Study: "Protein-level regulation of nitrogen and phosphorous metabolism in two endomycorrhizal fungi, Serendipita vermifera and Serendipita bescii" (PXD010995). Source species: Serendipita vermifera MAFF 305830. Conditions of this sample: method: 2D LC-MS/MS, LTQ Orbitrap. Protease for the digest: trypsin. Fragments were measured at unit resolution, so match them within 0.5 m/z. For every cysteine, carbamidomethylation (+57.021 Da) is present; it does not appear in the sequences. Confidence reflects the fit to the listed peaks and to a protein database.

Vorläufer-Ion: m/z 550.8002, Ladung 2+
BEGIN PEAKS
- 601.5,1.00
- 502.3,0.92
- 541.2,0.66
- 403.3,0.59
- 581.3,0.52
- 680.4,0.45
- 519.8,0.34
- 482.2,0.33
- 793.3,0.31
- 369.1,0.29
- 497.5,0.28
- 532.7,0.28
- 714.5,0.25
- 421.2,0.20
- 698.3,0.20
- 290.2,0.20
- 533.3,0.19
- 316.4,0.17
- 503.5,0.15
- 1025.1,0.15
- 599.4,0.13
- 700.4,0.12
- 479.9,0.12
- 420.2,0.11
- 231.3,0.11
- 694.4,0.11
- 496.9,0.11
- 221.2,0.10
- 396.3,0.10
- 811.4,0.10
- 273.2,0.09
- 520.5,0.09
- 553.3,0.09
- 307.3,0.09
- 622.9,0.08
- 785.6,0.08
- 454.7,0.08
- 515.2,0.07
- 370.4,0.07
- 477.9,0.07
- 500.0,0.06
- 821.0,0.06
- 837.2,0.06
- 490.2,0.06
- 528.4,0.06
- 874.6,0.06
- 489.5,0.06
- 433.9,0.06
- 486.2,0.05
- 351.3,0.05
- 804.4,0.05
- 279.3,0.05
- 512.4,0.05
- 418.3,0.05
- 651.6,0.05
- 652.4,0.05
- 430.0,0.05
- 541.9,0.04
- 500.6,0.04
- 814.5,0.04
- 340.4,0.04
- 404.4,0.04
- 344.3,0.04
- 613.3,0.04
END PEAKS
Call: EGEALVVLDR [near certain, 99%]
Chemical formula: C47H81N13O17
Mass error: -1.4 ppm
Share of listed intensity explained: 46%
Cleavages seen: 6 of 9
From protein: Actin cytoskeleton-regulatory complex protein SLA1 (M408DRAFT_329366, A0A0C2XHQ6)
Species: Serendipita vermifera
Order taken from the database: E1-E3, D9-R10
Fragment annotation:
BEGIN PEAKS
- 601.5,1.00 y5
- 502.3,0.92 y4
- 541.2,0.66 none
- 403.3,0.59 y3
- 581.3,0.52 b6-H2O
- 680.4,0.45 b7-H2O
- 519.8,0.34 none
- 482.2,0.33 none
- 793.3,0.31 none
- 369.1,0.29 b4-H2O
- 497.5,0.28 none
- 532.7,0.28 none
- 714.5,0.25 y6
- 421.2,0.20 none
- 698.3,0.20 b7
- 290.2,0.20 y2
- 533.3,0.19 none
- 316.4,0.17 none
- 503.5,0.15 none
- 1025.1,0.15 none
- 599.4,0.13 b6
- 700.4,0.12 none
- 479.9,0.12 none
- 420.2,0.11 none
- 231.3,0.11 none
- 694.4,0.11 none
- 496.9,0.11 none
- 221.2,0.10 none
- 396.3,0.10 none
- 811.4,0.10 b8
- 273.2,0.09 y2-NH3
- 520.5,0.09 none
- 553.3,0.09 none
- 307.3,0.09 none
- 622.9,0.08 none
- 785.6,0.08 y7
- 454.7,0.08 none
- 515.2,0.07 none
- 370.4,0.07 none
- 477.9,0.07 none
- 500.0,0.06 none
- 821.0,0.06 none
- 837.2,0.06 none
- 490.2,0.06 none
- 528.4,0.06 none
- 874.6,0.06 none
- 489.5,0.06 none
- 433.9,0.06 none
- 486.2,0.05 none
- 351.3,0.05 none
- 804.4,0.05 none
- 279.3,0.05 none
- 512.4,0.05 none
- 418.3,0.05 none
- 651.6,0.05 none
- 652.4,0.05 none
- 430.0,0.05 none
- 541.9,0.04 prec-H2O++
- 500.6,0.04 none
- 814.5,0.04 none
- 340.4,0.04 none
- 404.4,0.04 y3 iso1
- 344.3,0.04 none
- 613.3,0.04 none
END PEAKS